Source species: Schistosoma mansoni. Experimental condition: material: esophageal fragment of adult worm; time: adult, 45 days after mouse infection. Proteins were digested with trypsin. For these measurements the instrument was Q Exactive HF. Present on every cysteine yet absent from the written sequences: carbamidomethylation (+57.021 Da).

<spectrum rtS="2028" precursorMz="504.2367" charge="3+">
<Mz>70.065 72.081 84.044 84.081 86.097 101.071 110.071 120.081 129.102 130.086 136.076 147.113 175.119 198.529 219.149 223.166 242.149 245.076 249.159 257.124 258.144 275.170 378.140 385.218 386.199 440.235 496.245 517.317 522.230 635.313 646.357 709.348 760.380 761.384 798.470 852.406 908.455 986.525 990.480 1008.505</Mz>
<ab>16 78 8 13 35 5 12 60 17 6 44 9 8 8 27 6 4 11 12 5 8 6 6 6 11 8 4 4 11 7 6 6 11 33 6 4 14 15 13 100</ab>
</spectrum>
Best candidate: YIQEHMAYDVNK [low]
Measured neutral mass: 1509.688 Da
Annotation: 147.11 -> y(1); 709.35 -> y(6); 129.10 -> y(1)-H2O; 130.09 -> y(1)-NH3; 249.16 -> a(2); 72.08 -> immonium V; 84.04 -> immonium E-H2O; 84.08 -> immonium K-NH3; 86.10 -> immonium L/I; 101.07 -> immonium Q; 110.07 -> immonium H; 136.08 -> immonium Y